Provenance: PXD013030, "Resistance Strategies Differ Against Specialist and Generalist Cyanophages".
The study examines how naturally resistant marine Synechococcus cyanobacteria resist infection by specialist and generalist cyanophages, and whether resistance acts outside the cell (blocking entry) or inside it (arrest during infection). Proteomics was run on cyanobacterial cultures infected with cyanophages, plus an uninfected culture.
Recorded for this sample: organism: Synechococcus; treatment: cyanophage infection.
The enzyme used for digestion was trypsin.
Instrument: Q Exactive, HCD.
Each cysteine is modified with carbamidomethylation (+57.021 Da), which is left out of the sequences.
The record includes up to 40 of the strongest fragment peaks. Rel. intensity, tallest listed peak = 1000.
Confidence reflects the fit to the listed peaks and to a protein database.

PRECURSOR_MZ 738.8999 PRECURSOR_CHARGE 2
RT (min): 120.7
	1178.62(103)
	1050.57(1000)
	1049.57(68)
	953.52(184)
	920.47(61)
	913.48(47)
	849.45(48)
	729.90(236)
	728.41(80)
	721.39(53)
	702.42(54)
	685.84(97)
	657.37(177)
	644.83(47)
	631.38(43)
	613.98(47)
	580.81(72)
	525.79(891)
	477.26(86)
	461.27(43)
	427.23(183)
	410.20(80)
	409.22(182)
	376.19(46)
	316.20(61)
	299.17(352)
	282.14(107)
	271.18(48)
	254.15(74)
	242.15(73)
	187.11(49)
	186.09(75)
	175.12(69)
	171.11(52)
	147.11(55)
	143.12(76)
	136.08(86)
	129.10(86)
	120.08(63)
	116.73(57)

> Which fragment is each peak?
{"143.12": "int. GL-CO", "171.11": "int. GL", "175.12": "y1", "186.09": "b2", "242.15": "int. LQ", "271.18": "a3", "282.14": "b3-NH3", "299.17": "b3", "376.19": "y4", "409.22": "b4-H2O", "410.20": "b4-NH3", "427.23": "b4", "477.26": "y10++", "525.79": "y11++", "580.81": "y12-H2O++", "657.37": "y7", "728.41": "y8", "729.90": "parent-H2O++", "953.52": "y10", "1050.57": "y11", "1178.62": "y12"}

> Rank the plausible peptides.
* QGLQPPQAPALGSGR | near certain, 99%

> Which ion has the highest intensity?
The ion observed at m/z 1050.57 is y11. It represents the last 11 residues (PPQAPALGSGR), charge 1+.

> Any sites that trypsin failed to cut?
Zero missed sites.

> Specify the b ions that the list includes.
b2, b3 and b4.

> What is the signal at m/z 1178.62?
Identity of m/z 1178.62: y12 - the last 12 residues (QPPQAPALGSGR), charge 1+.